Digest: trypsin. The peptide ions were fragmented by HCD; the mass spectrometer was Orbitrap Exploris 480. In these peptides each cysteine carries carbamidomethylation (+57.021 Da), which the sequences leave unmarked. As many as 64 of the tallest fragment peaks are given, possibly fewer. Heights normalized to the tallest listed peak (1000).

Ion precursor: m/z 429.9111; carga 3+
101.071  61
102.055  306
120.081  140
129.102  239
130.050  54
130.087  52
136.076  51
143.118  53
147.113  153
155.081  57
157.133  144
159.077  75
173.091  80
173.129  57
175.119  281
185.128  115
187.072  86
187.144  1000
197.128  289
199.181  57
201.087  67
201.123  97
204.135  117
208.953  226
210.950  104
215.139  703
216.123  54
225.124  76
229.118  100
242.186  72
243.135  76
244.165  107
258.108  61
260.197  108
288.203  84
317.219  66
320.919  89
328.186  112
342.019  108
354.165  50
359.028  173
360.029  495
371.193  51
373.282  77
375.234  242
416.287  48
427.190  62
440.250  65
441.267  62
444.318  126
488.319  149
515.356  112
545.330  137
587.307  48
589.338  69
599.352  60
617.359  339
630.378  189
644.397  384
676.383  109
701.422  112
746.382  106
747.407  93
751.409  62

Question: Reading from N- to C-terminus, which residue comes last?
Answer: That is lysine (K).

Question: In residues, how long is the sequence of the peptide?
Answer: The peptide has 13 residues.

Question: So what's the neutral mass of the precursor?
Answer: Subtract 1.00728 from the m/z and multiply the result by 3: 1286.711 Da.

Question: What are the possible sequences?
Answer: TLATAEADAAIIK, probability 99%

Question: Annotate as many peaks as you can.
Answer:
102.055 E immonium
129.102 y1-H2O
130.087 y1-NH3
147.113 y1
187.144 y3^2+
197.128 b2-H2O
215.139 b2
242.186 y2-H2O
258.108 internal ADA
260.197 y2
371.193 internal DAAI
373.282 y3
440.250 b5-H2O
444.318 y4
515.356 y5
587.307 b6
630.378 y6
701.422 y7

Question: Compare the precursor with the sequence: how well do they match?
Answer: Calculated m/z: 429.9100; error: +2.6 ppm.

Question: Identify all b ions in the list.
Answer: b2 and b6.

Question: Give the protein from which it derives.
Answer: Conserved hypothetical exported protein (RL3581, Q1MDA7, Rhizobium johnstonii), residues 410 to 422 (not unique: other genes encoding it, 16).

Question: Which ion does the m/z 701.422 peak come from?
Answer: m/z 701.422 represents y7, namely the last 7 residues (ADAAIIK), charge 1+.